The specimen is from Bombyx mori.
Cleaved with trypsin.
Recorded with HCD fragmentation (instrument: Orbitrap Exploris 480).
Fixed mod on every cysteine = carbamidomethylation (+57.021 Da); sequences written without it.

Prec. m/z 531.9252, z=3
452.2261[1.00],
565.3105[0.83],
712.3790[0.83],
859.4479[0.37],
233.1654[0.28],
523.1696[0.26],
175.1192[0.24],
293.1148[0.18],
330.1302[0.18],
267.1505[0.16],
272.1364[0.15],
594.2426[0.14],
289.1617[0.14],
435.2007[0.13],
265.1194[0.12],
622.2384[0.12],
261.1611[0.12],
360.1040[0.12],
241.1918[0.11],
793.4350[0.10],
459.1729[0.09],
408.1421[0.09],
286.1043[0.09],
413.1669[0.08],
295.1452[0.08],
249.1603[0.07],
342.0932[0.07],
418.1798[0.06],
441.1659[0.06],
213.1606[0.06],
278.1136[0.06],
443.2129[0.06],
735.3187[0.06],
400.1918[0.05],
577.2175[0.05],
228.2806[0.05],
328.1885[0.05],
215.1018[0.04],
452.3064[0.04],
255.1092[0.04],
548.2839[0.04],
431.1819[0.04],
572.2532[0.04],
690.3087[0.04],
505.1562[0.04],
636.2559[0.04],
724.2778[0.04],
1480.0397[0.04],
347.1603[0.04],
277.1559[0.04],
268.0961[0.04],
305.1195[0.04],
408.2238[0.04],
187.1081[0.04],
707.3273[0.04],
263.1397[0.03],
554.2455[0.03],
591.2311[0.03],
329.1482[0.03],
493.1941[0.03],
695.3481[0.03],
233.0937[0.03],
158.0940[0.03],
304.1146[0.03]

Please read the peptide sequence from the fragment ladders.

In neutral form, the 3+ precursor at m/z 531.9252 has a mass of 1592.754 Da.

The y series is read from the C-terminus and starts from water plus a proton (19.018):
y1 175.1192: +156.1014 = R
y2 289.1617: +114.0425 = N
y3 452.2261: +163.0644 = Y
y4 565.3105: +113.0844 = L/I
y5 712.3790: +147.0685 = F
y6 859.4479: +147.0689 = F
What is left from the last y ion to MH+: 734.31 = residues not identified by this step

b series, read from the N-terminus, beginning at a proton (1.007):
b2 293.1148: +292.1075 = possibly E + Y (order not shown)
b3 408.1421: +115.0273 = a gap consistent with D
b4 523.1696: +115.0275 = D
b5 622.2384: +99.0688 = V
b6 735.3187: +113.0803 = L/I

Combined: <292.1075><115.0273>DVLFFLYNR. These steps give only the mass of each gap. L stands for leucine or isoleucine, which have the same mass.

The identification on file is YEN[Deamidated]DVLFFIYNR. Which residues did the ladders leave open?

292.1075: YE, 292.106 by calculation
115.0273: N[Deamidated], 115.027 by calculation
Total: 1592.751 Da calculated, 1592.754 Da from the precursor.

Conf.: 99%
Explained peaks: 158.09 y1-NH3 | 175.12 y1 | 187.11 internal DV-CO | 213.16 internal VL | 215.10 internal DV | 233.17 internal LF-CO | 249.16 internal IY-CO | 261.16 internal LF | 265.12 a2 | 267.15 internal FF-CO | 272.14 y2-NH3 | 277.16 internal IY | 278.11 internal YN | 289.16 y2 | 293.11 b2 | 295.15 internal FF | 328.19 internal DVL | 330.13 internal N[Deamidated]DV | 342.09 internal EN[Deamidated]D-H2O | 360.10 internal EN[Deamidated]D | 408.14 b3 | 435.20 y3-NH3 | 443.21 internal N[Deamidated]DVL | 452.23 y3 | 459.17 internal EN[Deamidated]DV | 505.16 b4-H2O | 523.17 b4 | 548.28 y4-NH3 | 565.31 y4 | 594.24 a5 | 622.24 b5 | 695.35 y5-NH3 | 707.33 y11-NH3²⁺ | 712.38 y5 | 735.32 b6 | 859.45 y6